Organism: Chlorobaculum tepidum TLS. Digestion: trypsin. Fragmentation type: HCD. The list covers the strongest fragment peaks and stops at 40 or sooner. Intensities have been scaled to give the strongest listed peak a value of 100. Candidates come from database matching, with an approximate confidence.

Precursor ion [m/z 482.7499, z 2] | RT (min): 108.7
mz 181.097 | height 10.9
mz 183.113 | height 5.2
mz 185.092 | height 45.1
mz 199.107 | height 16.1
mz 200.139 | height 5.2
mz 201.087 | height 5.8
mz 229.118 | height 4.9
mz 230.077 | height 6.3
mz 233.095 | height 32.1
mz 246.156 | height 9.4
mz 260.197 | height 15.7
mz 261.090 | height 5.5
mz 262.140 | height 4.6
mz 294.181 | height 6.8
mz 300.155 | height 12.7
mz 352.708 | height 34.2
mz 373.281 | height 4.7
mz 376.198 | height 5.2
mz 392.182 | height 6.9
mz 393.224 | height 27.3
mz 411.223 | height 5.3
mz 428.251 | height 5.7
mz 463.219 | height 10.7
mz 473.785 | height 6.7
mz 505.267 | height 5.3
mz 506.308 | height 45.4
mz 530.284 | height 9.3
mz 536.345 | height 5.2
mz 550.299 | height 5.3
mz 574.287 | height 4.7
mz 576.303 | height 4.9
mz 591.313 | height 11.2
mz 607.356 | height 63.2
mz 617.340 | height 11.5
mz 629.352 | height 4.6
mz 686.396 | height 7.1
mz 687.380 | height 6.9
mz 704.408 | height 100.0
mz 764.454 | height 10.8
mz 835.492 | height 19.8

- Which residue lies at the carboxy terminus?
  The residue is arginine (R).

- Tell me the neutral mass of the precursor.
  From (m/z − 1.00728) × 2 we get 963.485 Da.

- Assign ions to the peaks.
  y2 (246.16) | y3 (393.22) | y4 (506.31) | y5 (607.36) | y6 (704.41) | y6(2+) (352.71) | b2 (261.09) | y3-NH3 (376.20) | y6-H2O (686.40) | y6-NH3 (687.38) | a2 (233.10) | int(PT-H2O) (181.10) | int(PT) (199.11)

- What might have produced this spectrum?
  EMPTLFAR
Match confidence: confident, 99%

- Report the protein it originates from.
  3-deoxy-D-manno-octulosonate 8-phosphate phosphatase (CT0087, Q8KG81), residues 51 to 58.

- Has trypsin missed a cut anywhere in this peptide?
  It has none.